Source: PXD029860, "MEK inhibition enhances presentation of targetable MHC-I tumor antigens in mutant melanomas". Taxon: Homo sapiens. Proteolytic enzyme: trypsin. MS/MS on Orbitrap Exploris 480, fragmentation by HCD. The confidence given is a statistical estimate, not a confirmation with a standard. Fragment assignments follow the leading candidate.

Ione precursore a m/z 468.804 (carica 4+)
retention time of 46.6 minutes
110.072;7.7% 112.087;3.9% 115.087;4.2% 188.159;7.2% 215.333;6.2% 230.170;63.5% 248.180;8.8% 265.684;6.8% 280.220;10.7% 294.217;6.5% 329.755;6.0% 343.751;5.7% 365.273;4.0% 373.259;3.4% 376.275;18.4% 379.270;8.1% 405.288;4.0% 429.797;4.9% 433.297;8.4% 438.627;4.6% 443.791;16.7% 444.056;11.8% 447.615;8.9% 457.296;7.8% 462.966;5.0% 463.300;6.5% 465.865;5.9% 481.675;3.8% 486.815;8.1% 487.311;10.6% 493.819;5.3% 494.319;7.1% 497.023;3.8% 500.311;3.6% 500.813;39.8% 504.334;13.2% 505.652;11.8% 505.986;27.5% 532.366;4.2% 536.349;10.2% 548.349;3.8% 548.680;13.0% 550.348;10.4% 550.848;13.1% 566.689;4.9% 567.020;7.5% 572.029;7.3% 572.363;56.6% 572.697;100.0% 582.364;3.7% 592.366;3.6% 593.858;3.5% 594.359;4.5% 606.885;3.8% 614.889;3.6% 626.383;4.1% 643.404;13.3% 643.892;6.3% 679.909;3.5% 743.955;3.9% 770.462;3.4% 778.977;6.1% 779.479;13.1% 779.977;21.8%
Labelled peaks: 376.275 is y(1) +K(tmt), 504.334 is y(2) +Q, 493.819 is y(6)++, 593.858 is y(8)++ +AE, 294.217 is b(1)++ +(tmt)-K(tmt), 343.751 is b(2)++ +V, 379.270 is b(3)++ +A, 443.791 is b(4)++ +E, 500.813 is b(5)++ +N, 550.348 is b(6)++ +V, 606.885 is b(7)++ +I, 487.311 is y(2)-NH3, 112.087 is immonium R-NH3, 230.170 is cleaved tag, 550.848 is b(6)++ M+1, 594.359 is y(8)++ M+1
Match: (tmt)-K(tmt)VAENVIRQK(tmt)
Certainty: very strong
Other candidates: none found
Molecular formula: C75[13C]12H153N20[15N]3O21
Monoisotopic mass: 1871.1925 Da
Intensity explained: 32%
Cleavages seen: 9 of 9
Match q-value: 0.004
Protein match: RNA-binding protein 43 (RBM43, Q6ZSC3)
Organism: Homo sapiens